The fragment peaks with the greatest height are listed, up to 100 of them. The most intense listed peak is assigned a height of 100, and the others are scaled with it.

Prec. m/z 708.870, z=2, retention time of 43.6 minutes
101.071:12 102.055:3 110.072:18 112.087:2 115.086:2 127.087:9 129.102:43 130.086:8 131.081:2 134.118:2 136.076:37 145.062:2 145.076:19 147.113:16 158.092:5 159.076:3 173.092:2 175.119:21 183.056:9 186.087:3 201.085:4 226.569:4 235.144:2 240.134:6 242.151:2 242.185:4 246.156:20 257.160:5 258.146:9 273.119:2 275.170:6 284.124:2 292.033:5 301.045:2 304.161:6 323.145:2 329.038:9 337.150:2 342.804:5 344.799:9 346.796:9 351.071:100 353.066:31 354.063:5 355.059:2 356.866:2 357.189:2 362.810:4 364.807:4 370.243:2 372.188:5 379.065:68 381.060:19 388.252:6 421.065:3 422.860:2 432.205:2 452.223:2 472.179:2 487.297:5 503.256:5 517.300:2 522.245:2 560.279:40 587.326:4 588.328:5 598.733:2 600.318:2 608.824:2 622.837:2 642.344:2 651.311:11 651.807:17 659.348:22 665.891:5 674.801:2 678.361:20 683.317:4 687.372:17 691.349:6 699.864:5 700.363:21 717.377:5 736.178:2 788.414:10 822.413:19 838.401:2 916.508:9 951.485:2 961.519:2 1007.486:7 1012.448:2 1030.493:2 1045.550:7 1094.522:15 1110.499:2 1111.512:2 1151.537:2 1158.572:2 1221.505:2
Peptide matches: {"[+43.0058]-EAKEKAEAELQK": "speculative, 30%", "EAK[+43.0058]EKAEAELQK": "speculative, 5%", "other": "fair, 65%"}
The doubt is over which residue is modified.
Measured neutral mass: 1415.725 Da
Identified fragments (best match):
y1: 147.113
y2: 275.170
y3: 388.252
y4: 517.300
y5: 588.328
y6: 717.377
y7: 788.414
y8: 916.508
y9: 1045.550
y10 2+: 587.326
b3: 372.188
b6: 700.363
y1-H2O: 129.102
y1-NH3: 130.086
y2-H2O: 257.160
y2-NH3: 258.146
y3-H2O: 370.243
b9-NH3: 1012.448
a1: 145.062
prec-H2O 2+: 699.864
immonium Q: 101.071
immonium E: 102.055

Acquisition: Enzymatic digestion was performed using trypsin. Tandem mass spectra were obtained on Q Exactive HF by means of HCD fragmentation.